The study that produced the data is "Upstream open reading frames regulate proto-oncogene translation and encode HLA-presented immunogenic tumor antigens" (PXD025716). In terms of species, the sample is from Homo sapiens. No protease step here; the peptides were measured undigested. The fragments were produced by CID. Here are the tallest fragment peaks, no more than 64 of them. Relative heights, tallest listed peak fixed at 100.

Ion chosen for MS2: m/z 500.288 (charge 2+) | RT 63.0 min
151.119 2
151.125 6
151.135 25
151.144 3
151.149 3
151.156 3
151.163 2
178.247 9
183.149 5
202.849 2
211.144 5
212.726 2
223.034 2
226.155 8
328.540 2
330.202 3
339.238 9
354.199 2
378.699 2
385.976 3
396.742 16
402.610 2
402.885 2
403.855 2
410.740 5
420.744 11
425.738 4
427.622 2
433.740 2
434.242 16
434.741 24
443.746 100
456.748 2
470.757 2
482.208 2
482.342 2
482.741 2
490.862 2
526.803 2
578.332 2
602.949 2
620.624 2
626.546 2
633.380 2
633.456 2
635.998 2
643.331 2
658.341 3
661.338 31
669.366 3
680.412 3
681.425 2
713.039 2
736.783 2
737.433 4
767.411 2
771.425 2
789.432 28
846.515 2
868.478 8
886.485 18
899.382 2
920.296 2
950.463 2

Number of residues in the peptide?
9 residues long.

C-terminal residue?
Leucine or isoleucine [L/I].

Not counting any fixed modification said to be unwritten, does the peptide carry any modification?
Modifications to report: none.

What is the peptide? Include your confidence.
- LPKPPFGML 99%

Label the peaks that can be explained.
661.338: y6 | 789.432: y7 | 886.485: y8 | 443.746: y8++ | 211.144: b2 | 339.238: b3 | 680.412: b6 | 737.433: b7 | 868.478: b8 | 434.741: b8++ | 425.738: b8-H2O++ | 183.149: a2 | 226.155: internal PK

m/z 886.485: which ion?
m/z 886.485 is labelled y8, which refers to the last 8 residues (PKPPFGML), charge 1+.

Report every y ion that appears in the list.
y6, y7 and y8.

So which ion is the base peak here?
At m/z 443.746 the ion is y8++, which denotes the last 8 residues (PKPPFGML), charge 2+.

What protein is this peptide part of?
Zinc finger protein 281 (ZNF281, Q9Y2X9), residues 732 to 740.